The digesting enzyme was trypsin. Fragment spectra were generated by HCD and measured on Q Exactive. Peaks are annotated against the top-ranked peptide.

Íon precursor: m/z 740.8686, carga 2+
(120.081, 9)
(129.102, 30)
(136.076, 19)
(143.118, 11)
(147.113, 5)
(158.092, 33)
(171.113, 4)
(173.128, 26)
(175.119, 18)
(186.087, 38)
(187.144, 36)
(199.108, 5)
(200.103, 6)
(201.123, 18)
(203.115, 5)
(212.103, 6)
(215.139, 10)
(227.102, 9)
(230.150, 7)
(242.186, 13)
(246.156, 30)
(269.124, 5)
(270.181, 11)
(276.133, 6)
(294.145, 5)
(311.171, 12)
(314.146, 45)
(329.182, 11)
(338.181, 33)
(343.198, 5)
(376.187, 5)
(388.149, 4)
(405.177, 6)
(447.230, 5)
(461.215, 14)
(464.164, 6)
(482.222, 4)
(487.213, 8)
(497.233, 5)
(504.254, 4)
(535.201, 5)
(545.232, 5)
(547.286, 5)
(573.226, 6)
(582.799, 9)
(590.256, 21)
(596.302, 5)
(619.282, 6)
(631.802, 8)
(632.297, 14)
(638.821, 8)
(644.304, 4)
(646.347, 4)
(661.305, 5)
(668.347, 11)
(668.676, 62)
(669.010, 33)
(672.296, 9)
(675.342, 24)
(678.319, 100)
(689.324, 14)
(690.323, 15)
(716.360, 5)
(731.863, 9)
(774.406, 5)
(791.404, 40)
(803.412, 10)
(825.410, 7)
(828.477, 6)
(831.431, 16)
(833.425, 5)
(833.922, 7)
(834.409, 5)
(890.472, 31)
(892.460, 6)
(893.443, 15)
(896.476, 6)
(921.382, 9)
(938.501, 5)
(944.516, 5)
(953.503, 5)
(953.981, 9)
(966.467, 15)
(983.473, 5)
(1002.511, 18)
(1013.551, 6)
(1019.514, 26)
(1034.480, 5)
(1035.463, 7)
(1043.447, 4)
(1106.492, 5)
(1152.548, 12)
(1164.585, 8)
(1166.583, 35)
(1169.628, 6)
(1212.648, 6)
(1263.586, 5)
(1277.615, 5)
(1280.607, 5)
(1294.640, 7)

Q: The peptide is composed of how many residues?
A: 12 residues.

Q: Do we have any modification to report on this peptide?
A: The answer is no.

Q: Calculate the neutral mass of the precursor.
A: Evaluating 2 × (m/z − 1.00728) gives 1479.723 Da.

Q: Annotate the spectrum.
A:
129.102 → y1-H2O
136.076 → imm(Y)
147.113 → y1
173.128 → a2
201.123 → b2
311.171 → b3-H2O
329.182 → b3
482.222 → y4
619.282 → y5
631.802 → y10-H2O²⁺
632.297 → y10-NH3²⁺
661.305 → b5-NH3
678.319 → b5
690.323 → y6
731.863 → precursor-H2O²⁺
791.404 → b6
803.412 → y7
966.467 → y8
1152.548 → y9
1263.586 → y10-NH3
1280.607 → y10

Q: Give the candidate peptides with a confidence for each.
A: TVQWYIAHYGDK
Posterior probability: 90%
Next best: n/a

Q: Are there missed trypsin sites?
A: Missed cleavages: none.

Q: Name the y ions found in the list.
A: y1, y4, y5, y6, y7, y8, y9 and y10.

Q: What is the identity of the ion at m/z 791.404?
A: Assignment for m/z 791.404: b6, i.e. the first 6 residues (TVQWYI), charge 1+.

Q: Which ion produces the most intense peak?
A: Ion: b5. m/z: 678.319. Corresponds to the first 5 residues (TVQWY), charge 1+.